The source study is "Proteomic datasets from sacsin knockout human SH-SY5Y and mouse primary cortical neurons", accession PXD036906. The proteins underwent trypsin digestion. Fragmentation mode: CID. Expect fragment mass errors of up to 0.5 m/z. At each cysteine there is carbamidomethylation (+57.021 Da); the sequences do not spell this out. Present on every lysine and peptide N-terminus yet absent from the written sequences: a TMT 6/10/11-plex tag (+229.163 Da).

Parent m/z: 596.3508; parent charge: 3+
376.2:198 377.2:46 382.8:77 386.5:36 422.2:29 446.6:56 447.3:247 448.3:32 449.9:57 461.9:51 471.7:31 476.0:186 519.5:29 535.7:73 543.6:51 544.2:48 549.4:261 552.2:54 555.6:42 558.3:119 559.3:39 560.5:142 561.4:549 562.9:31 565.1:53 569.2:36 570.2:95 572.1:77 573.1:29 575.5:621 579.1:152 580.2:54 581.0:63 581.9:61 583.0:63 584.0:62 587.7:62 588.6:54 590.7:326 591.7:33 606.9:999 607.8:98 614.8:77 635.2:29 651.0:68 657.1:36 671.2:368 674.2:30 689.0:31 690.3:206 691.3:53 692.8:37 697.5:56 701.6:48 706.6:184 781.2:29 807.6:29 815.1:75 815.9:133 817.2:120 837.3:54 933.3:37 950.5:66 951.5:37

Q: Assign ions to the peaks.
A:
mz,ion
376.2,y1 +K
447.3,y2 +A
575.5,y3 +Q
690.3,y4 +D
950.5,b6
476.0,b6++
549.4,b7++ +F
606.9,b8++ +D
671.2,b9++ +Q
706.6,b10++ +A
558.3,y3-NH3
377.2,y1 13C
448.3,y2 13C
559.3,y3-NH3 13C
691.3,y4 13C
951.5,b6 13C

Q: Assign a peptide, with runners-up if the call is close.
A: RPLPAWFDQAK
ID confidence: 99%

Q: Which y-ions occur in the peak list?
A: y1, y2, y3 and y4.

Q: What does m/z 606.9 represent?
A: The ion observed at m/z 606.9 is b8++. It represents the first 8 residues (RPLPAWFD), charge 2+.

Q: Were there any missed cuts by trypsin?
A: None present.